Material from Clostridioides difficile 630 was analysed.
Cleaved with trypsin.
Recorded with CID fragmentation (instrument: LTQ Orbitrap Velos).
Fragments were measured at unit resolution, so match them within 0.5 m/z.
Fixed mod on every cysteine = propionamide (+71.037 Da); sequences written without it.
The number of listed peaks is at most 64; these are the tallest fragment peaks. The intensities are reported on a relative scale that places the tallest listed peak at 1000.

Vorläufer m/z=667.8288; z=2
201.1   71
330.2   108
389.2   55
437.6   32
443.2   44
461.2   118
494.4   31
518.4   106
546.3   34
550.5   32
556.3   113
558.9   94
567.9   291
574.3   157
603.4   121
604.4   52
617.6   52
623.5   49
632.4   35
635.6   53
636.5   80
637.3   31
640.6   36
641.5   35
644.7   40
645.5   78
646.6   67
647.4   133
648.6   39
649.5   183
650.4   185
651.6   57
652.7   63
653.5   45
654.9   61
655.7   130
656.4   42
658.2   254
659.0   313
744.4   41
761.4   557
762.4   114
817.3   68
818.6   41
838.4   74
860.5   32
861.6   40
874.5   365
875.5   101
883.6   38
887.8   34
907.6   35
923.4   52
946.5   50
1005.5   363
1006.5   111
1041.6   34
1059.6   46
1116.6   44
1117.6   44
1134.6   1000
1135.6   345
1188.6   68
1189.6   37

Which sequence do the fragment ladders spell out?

The precursor at m/z 667.8288 with charge 2+ has a neutral mass of 1333.643 Da.

y series, read from the C-terminus, beginning at water plus a proton (19.018):
y? 389.2: +370.2 = a gap of unknown composition
y? 518.4: +129.2 = E
y? 647.4: +129.0 = E
y? 761.4: +114.0 = N
y? 874.5: +113.1 = L/I
y? 1005.5: +131.0 = M
y? 1134.6: +129.1 = E
End of the y ladder to MH+: 200.1 = a gap that fits A + E, or L/I + S, or T + V (order open)

b ladder, starting at 1.007 for a proton, read from the N-terminus:
b2 201.1: +200.1 = a gap that fits A + E, or L/I + S, or T + V (order open)
b3 330.2: +129.1 = E
b4 461.2: +131.0 = M
b5 574.3: +113.1 = L/I
b7 817.3: +243.0 = a gap that fits D + K/Q, or E + N, or G + W, or R + S (order open)
b8 946.5: +129.2 = E
b9 1059.6: +113.1 = L/I
b10 1188.6: +129.0 = E
The whole peptide (MH+ - H2O) lies 128.0 above the last b ion, matching K/Q

These steps get as far as [200.1]EMLNEELE(K/Q), leaving the gaps open. Mass does not tell L from I, so L stands for either.

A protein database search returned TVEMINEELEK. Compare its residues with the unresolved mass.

The gap of 200.1 is TV, calculated 200.116.
The peptide's calculated mass is 1333.644 Da.

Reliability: 99%
Assigned peaks:
201.1 b2
330.2 b3
389.2 y3
443.2 b4-H2O
461.2 b4
518.4 y4
546.3 a5
556.3 b5-H2O
558.9 y9-H2O++
567.9 y9++
574.3 b5
647.4 y5
648.6 y5 M+1
659.0 parent-H2O++
744.4 y6-NH3
761.4 y6
762.4 y6 M+1
817.3 b7
874.5 y7
875.5 y7 M+1
946.5 b8
1005.5 y8
1006.5 y8 M+1
1041.6 b9-H2O
1059.6 b9
1116.6 y9-H2O
1134.6 y9
1135.6 y9 M+1
1188.6 b10
1189.6 b10 M+1